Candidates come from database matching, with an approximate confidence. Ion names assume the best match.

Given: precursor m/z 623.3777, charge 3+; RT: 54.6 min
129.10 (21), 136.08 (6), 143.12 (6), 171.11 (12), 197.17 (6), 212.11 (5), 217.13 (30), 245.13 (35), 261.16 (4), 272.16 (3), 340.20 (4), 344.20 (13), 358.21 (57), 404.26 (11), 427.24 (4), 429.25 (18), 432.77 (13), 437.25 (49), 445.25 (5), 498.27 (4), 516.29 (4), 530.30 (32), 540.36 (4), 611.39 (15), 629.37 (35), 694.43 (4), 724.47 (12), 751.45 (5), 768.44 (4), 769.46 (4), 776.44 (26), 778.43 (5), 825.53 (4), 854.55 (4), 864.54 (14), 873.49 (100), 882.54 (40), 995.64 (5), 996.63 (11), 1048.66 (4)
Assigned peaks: 129.10 is y1-H2O; 143.12 is a2; 171.11 is b2; 212.11 is internal PN; 217.13 is internal PF-CO; 245.13 is internal PF; 261.16 is y2; 272.16 is internal LTG; 340.20 is y3-H2O; 344.20 is internal PFV; 358.21 is y3; 404.26 is b9-H2O^2; 429.25 is y4; 432.77 is b10-H2O^2; 437.25 is y8^2; 445.25 is internal PFVT; 516.29 is internal PFVTA; 530.30 is y5; 540.36 is b6; 611.39 is b7; 629.37 is y6; 724.47 is b8; 776.44 is y7; 825.53 is b9; 854.55 is a10; 864.54 is b10-H2O; 873.49 is y8; 882.54 is b10; 995.64 is b11
ID: VAAKVAALTGLPFVTAPNK - 99%
PTMs: none; Molecular formula: C87H146N22O23; Theoretical neutral mass: 1867.0931 Da; Precursor error: +9.7 ppm; Intensity explained: 91%; Protein: Fumarate hydratase, mitochondrial (FH, P07954); Protein positions: 293-311; Species: Homo sapiens; Precursor neutral mass: 1867.111 Da; Residues whose order the peaks leave open: V1-A2, A3-A6, N18-K19

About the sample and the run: Taxonomy: Homo sapiens. Proteins were cut into peptides with trypsin. The data were collected using HCD fragmentation.